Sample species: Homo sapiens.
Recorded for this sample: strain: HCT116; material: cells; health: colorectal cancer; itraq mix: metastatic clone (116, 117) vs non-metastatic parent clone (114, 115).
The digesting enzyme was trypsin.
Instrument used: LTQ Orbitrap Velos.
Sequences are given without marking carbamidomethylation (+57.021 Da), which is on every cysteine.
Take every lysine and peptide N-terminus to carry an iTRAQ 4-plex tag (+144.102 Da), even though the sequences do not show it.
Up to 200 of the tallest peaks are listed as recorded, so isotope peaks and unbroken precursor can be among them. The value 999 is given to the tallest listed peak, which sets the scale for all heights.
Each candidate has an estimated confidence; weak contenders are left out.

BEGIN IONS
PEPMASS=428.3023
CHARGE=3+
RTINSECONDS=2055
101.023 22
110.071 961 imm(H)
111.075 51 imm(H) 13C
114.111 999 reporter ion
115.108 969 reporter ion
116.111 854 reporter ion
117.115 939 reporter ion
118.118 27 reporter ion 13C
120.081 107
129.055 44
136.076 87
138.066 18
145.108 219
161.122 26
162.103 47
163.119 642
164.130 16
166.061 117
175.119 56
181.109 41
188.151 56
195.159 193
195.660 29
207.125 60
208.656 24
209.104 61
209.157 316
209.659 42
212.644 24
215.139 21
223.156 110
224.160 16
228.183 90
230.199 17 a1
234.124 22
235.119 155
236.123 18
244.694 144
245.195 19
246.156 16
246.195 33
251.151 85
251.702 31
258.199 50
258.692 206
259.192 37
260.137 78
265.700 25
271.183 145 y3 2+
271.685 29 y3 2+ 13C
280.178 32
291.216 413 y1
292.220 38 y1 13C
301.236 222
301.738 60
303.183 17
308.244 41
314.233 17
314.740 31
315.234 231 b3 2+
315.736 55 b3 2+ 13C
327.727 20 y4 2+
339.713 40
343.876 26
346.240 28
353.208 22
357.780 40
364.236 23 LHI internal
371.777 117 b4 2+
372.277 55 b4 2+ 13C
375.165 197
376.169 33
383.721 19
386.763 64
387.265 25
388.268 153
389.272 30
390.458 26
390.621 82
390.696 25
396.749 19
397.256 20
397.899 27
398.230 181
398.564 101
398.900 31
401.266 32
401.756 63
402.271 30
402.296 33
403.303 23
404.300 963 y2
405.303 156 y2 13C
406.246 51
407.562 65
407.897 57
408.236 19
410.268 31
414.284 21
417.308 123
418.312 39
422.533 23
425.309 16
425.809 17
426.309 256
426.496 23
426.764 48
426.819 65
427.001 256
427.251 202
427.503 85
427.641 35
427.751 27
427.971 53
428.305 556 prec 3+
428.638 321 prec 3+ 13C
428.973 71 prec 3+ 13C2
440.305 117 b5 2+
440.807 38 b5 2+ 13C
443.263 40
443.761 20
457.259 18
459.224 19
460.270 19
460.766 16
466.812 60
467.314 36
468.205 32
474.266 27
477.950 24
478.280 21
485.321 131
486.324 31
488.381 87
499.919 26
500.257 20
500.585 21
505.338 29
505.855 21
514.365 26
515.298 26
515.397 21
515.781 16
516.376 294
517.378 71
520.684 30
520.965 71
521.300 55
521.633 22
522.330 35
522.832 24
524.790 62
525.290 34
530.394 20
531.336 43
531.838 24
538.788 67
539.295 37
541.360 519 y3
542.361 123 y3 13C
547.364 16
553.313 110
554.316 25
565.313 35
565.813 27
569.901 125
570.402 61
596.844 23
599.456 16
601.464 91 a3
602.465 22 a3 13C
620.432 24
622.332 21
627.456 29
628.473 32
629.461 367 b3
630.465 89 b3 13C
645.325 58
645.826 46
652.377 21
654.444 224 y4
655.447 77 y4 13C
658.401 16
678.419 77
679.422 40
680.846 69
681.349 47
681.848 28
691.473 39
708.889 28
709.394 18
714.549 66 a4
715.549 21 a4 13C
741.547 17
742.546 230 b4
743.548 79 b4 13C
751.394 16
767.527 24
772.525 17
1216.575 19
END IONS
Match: LVKLHIK (fair)
Observed mass: 1281.885 Da